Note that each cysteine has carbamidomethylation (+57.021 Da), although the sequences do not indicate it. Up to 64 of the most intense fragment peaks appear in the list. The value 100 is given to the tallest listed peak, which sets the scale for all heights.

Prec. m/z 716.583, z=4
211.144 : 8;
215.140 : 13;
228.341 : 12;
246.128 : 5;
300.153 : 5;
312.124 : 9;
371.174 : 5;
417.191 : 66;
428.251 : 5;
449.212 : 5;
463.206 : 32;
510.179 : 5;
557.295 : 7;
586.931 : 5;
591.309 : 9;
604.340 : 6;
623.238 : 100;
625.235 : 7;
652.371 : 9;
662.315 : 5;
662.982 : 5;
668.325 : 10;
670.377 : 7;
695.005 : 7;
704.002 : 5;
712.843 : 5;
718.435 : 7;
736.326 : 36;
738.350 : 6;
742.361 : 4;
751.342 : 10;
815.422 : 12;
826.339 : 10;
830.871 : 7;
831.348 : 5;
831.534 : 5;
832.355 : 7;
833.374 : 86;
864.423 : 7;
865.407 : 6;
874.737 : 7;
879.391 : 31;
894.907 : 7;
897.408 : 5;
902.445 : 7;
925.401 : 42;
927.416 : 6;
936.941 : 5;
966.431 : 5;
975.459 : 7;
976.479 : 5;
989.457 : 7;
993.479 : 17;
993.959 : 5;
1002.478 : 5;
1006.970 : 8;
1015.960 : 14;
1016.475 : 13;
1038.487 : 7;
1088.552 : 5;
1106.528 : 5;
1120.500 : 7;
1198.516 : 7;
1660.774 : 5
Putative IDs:
1) ELKGELYCLPCHDKMGVPICGACR: high, 99%
Modified residues: only the fixed ones
Elemental formula: C120H195N35O36S5
Monoisotopic mass: 2862.3108 Da
Observed mass: 2862.303 Da
Residues whose order the peaks leave open: E1-G4, Y7-C8, C11-K14, G21-R24
Peak labels:
211.144 : 8 = internal LP;
215.140 : 13 = a2;
228.341 : 12 = unknown;
246.128 : 5 = unknown;
300.153 : 5 = internal GEL;
312.124 : 9 = y5²⁺;
371.174 : 5 = internal CLP;
417.191 : 66 = y7²⁺;
428.251 : 5 = b4;
449.212 : 5 = unknown;
463.206 : 32 = y4;
510.179 : 5 = internal PCHD;
557.295 : 7 = b5;
586.931 : 5 = unknown;
591.309 : 9 = unknown;
604.340 : 6 = unknown;
623.238 : 100 = y5;
625.235 : 7 = unknown;
652.371 : 9 = b6-H2O;
662.315 : 5 = unknown;
662.982 : 5 = unknown;
668.325 : 10 = unknown;
670.377 : 7 = b6;
695.005 : 7 = unknown;
704.002 : 5 = unknown;
712.843 : 5 = unknown;
718.435 : 7 = unknown;
736.326 : 36 = y6;
738.350 : 6 = unknown;
742.361 : 4 = unknown;
751.342 : 10 = unknown;
815.422 : 12 = b7-H2O;
826.339 : 10 = unknown;
830.871 : 7 = y14²⁺;
831.348 : 5 = unknown;
831.534 : 5 = unknown;
832.355 : 7 = unknown;
833.374 : 86 = y7;
864.423 : 7 = unknown;
865.407 : 6 = unknown;
874.737 : 7 = unknown;
879.391 : 31 = y15²⁺;
894.907 : 7 = unknown;
897.408 : 5 = unknown;
902.445 : 7 = unknown;
925.401 : 42 = unknown;
927.416 : 6 = y16-NH3²⁺;
936.941 : 5 = unknown;
966.431 : 5 = b16²⁺;
975.459 : 7 = b8-H2O;
976.479 : 5 = unknown;
989.457 : 7 = y9;
993.479 : 17 = b8;
993.959 : 5 = unknown;
1002.478 : 5 = unknown;
1006.970 : 8 = b17-H2O²⁺;
1015.960 : 14 = b17²⁺;
1016.475 : 13 = unknown;
1038.487 : 7 = unknown;
1088.552 : 5 = b9-H2O;
1106.528 : 5 = unknown;
1120.500 : 7 = y10;
1198.516 : 7 = unknown;
1660.774 : 5 = unknown

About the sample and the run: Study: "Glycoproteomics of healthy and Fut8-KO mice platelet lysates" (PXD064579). The specimen is from Mus musculus. The study checks by N-glycoproteomics whether knocking out Fut8, the enzyme that adds core fucose, removes core fucosylation from mouse platelet proteins. Platelet lysates from healthy wild-type mice (n = 3) and Fut8 knockout mice (n = 3) were compared. Sample details: material: platelet lysate; extract: HILIC glycopeptide enrichment of tryptic peptides. Enzyme: trypsin. Mass spectrometer: Orbitrap Exploris 480. Fragmentation method: HCD.